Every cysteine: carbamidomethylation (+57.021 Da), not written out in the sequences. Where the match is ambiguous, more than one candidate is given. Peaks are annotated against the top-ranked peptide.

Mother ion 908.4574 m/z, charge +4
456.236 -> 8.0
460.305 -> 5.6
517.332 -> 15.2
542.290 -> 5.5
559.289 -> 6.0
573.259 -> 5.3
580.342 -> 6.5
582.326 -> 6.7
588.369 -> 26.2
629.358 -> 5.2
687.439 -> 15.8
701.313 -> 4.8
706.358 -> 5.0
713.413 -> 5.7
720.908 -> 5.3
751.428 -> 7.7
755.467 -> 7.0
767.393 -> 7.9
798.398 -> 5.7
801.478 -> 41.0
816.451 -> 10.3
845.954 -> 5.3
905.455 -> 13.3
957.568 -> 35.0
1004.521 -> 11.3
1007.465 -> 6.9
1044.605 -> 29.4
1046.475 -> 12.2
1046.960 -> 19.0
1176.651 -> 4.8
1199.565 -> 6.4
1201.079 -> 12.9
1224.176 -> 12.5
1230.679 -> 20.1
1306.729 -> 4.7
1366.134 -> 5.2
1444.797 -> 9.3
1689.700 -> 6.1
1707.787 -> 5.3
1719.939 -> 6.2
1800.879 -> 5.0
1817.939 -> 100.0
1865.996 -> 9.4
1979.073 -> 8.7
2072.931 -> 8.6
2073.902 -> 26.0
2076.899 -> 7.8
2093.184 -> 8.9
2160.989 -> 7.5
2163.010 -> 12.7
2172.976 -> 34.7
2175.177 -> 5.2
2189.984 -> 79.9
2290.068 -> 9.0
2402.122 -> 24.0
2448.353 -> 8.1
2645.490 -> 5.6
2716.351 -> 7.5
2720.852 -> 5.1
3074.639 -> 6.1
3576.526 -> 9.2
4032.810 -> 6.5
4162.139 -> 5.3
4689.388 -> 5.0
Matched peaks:
mz,ion
460.305,y4
517.332,y5
588.369,y6
687.439,y7
720.908,y14^2+
801.478,y8
957.568,y10
1044.605,y11
1046.475,b20^2+
1201.079,b23^2+
1230.679,y12
1366.134,b26^2+
2073.902,b20-H2O
2172.976,b21-H2O
ID: LGVN[+0.9840]PTSCHGWVLGEHGDSSVPIWSGVNVAGVTLK (0.35)

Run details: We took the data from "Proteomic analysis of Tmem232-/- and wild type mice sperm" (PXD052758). Organism: Mus musculus. Sample details: material: sperm from caudal epididymis; time: 8 weeks old; multiplexed genotypes: Tmem232 knockout and wild type. Digested with trypsin. Measurements were performed with timsTOF Pro as the instrument. The peak lists were processed by MaxQuant, which moves fragments of known charge to their 1+ m/z.